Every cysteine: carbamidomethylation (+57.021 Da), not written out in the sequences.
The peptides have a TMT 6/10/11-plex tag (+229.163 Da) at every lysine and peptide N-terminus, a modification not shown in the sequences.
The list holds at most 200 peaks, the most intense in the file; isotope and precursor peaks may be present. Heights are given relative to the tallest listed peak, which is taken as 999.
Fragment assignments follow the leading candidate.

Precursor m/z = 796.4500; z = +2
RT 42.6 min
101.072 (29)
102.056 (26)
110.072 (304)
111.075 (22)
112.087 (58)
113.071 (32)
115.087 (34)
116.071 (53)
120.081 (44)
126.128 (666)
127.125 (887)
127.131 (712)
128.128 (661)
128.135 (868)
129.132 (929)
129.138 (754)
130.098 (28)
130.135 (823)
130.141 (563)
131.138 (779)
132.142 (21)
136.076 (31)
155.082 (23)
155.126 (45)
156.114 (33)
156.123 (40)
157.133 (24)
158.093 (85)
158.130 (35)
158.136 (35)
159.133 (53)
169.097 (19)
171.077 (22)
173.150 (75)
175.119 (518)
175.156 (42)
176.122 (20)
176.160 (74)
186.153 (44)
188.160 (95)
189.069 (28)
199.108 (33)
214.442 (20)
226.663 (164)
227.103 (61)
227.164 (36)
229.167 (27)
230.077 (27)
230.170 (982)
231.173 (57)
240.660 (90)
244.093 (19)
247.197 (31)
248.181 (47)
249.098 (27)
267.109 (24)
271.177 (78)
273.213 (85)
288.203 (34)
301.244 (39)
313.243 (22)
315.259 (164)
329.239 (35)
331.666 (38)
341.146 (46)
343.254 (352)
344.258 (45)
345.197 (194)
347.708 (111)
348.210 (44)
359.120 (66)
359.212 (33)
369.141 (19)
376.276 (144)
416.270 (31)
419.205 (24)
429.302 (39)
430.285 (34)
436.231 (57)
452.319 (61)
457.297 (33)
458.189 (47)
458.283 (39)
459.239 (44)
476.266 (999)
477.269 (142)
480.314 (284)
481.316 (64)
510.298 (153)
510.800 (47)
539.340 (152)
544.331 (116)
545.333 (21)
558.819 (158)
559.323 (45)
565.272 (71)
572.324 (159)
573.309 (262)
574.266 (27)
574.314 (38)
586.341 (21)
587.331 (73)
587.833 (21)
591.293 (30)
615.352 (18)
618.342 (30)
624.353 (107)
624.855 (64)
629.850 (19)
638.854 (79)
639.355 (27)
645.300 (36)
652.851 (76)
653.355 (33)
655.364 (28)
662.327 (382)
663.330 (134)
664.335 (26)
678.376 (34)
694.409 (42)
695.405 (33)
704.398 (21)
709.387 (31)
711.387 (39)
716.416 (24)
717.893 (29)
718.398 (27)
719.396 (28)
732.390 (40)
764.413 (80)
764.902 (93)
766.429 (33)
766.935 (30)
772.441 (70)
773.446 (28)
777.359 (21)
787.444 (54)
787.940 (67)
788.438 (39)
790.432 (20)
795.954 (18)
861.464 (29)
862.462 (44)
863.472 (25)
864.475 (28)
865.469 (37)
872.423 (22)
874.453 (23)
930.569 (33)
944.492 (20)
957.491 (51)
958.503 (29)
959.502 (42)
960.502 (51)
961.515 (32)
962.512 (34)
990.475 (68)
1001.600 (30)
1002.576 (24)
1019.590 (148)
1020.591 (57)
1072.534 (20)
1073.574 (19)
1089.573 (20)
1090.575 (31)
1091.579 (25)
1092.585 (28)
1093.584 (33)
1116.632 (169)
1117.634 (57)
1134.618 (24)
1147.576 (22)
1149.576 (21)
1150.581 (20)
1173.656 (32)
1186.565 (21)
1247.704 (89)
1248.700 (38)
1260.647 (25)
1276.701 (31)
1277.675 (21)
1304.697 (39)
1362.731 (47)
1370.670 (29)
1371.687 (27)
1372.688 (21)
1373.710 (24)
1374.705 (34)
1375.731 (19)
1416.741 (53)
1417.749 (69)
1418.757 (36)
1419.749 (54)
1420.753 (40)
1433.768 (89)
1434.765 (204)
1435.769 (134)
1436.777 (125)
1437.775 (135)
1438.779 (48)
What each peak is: 175.119 = y1, 288.203 = y2, 476.266 = y4, 591.293 = y5, 662.327 = y6, 331.666 = y6^2, 1019.590 = y7, 510.298 = y7^2, 1134.618 = y8, 1247.704 = y9, 624.353 = y9^2, 345.197 = b1, 458.283 = b2, 573.309 = b3, 930.569 = b4, 1001.600 = b5, 1116.632 = b6, 558.819 = b6^2, 1173.656 = b7, 587.331 = b7^2, 1304.697 = b8, 652.851 = b8^2, 709.387 = b9^2, 158.093 = y1-17, 271.177 = y2-17, 459.239 = y4-17, 574.266 = y5-17, 645.300 = y6-17, 615.352 = y9-18^2, 430.285 = a2, 1276.701 = a8, 787.444 = parent-18^2, 787.940 = parent-17^2, 244.093 = internal ADG, 544.331 = internal DKA, 112.087 = imm R-17, 230.170 = intact tag, 126.128 = reporter ion, 127.125 = reporter ion, 127.131 = reporter ion, 128.128 = reporter ion, 128.135 = reporter ion, 129.132 = reporter ion, 129.138 = reporter ion, 130.135 = reporter ion, 130.141 = reporter ion, 131.138 = reporter ion, 132.142 = reporter ion isotope, 176.122 = y1 isotope, 231.173 = intact tag isotope, 477.269 = y4 isotope, 510.800 = y7^2 isotope, 545.333 = internal DKA isotope, 559.323 = b6^2 isotope, 574.314 = b3 isotope, 587.833 = b7^2 isotope, 624.855 = y9^2 isotope, 653.355 = b8^2 isotope, 663.330 = y6 isotope, 664.335 = y6 2nd isotope, 788.438 = parent-17^2 isotope, 1020.591 = y7 isotope, 1117.634 = b6 isotope, 1248.700 = y9 isotope
Likeliest peptide: DLDKADGMIR
Certainty: 99%
Alternatives: nothing close
Mods: only the fixed ones
Explained intensity: 66%
Bond coverage: 9 of 9
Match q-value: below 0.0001
Protein: Plectin (Plec, Q9QXS1)
Location: 589-598
Species: Mus musculus

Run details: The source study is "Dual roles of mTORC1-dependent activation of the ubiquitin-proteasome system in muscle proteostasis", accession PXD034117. This one is from Mus musculus. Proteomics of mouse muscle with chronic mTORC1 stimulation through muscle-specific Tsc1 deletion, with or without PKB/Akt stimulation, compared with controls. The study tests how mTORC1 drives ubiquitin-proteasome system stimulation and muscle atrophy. Recorded for this sample: material: skeletal muscle. Protein cleavage by trypsin. Mass spectrometer: Q Exactive HF.